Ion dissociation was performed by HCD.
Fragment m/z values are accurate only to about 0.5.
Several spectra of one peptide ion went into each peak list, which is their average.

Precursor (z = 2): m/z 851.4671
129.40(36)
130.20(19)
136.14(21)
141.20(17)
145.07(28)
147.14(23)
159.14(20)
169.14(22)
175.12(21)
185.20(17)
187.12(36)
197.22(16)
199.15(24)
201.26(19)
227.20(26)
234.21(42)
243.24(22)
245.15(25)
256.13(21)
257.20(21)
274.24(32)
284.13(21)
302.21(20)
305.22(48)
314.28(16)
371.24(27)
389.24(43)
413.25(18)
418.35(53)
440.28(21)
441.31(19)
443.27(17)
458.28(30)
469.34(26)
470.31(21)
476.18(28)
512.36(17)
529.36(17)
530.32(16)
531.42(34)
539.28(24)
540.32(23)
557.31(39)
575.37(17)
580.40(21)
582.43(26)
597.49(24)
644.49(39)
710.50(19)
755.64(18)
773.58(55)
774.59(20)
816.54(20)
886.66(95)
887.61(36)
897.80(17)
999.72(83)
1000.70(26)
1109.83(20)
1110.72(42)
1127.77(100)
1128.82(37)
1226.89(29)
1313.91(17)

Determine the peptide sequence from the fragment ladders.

The precursor ion (m/z 851.4671, charge 2+) has a neutral mass of 1700.920 Da.

Series: y; read from: C-terminus; start: water plus a proton (19.018):
y1 147.14: +128.12 = K/Q
y2 234.21: +87.07 = S
y3 305.22: +71.01 = A
y4 418.35: +113.13 = L/I
y5 531.42: +113.07 = L/I
y6 644.49: +113.07 = L/I
y7 773.58: +129.09 = E
y8 886.66: +113.08 = L/I
y9 999.72: +113.06 = L/I
y10 1127.77: +128.05 = K/Q
y11 1226.89: +99.12 = V
y12 1313.91: +87.02 = S
MH+ - last y ion: 388.02 = a gap, not read here

Take a proton (1.007) as the start and read the b series from the N-terminus:
b2 145.07: +144.06 = a gap consistent with G + S
b3 274.24: +129.17 = E
b4 389.24: +115.00 = D
b5 476.18: +86.94 = S
b6 575.37: +99.19 = V
b8 816.54: +241.17 = a gap consistent with K/Q + L/I

Together the steps give <144.06>EDSV(K/Q)LLELLLAS(K/Q), with each open stretch written as its mass. L = Leu or Ile.

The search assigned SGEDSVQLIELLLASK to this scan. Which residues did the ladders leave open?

144.06: SG, 144.053 by calculation
Whole peptide: calculated 1700.920 Da, measured 1700.920.

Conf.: 0.99
Peaks accounted for: {"b2": 145.07, "y1": 147.14, "y2": 234.21, "b3-18": 256.13, "b3": 274.24, "y3": 305.22, "b4-18": 371.24, "b4": 389.24, "y4": 418.35, "b5-18": 458.28, "b5": 476.18, "y5": 531.42, "b6-18": 557.31, "b6": 575.37, "y6": 644.49, "y7": 773.58, "y7+i": 774.59, "b8": 816.54, "y8": 886.66, "y8+i": 887.61, "y9": 999.72, "y9+i": 1000.70, "y10-17": 1110.72, "y10": 1127.77, "y10+i": 1128.82, "y11": 1226.89, "y12": 1313.91}